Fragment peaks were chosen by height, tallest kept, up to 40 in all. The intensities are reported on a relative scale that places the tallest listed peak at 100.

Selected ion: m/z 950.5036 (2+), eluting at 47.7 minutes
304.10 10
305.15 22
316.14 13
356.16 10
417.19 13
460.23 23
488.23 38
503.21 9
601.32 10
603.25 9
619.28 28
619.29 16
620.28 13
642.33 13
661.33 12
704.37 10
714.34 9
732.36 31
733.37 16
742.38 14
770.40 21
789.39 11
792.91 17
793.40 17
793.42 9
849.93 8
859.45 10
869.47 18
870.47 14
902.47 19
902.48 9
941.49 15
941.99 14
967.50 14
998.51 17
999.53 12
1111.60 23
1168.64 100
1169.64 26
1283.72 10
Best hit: LAMTAMLGLEVQSHITGK
Conf.: 0.50
Also possible: LAMTAMLGLEVQSHLTGK (confidence 0.50)
Measured neutral mass: 1898.993 Da
Fragment matches, assuming the first:
* 305.15 = y3
* 316.14 = b3
* 417.19 = b4
* 460.23 = a5
* 488.23 = b5
* 601.32 = b6-H2O
* 619.28 = b6
* 642.33 = y6
* 704.37 = a7
* 714.34 = b7-H2O
* 732.36 = b7
* 733.37 = b7+i
* 770.40 = y7
* 789.39 = b8
* 792.91 = y15²⁺
* 869.47 = y8
* 902.47 = b9
* 941.49 = precursor-H2O²⁺
* 998.51 = y9
* 999.53 = y9+i
* 1111.60 = y10
* 1168.64 = y11
* 1169.64 = y11+i

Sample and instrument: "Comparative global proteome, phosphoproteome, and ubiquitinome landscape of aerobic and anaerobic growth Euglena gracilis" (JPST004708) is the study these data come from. Organism of origin: Euglena gracilis. Sample conditions: strain: NIES-48; material: cells; treatment: aerobic; medium: nitrogen-free modified Cramer-Myers medium pH 3.5; extract: K-epsilon-GG ubiquitin remnant peptide enrichment; method: timsTOF HT, 60 min gradient, DDA. Peptides were generated by digestion with trypsin. The fragment scans are low resolution (about ±0.5 m/z).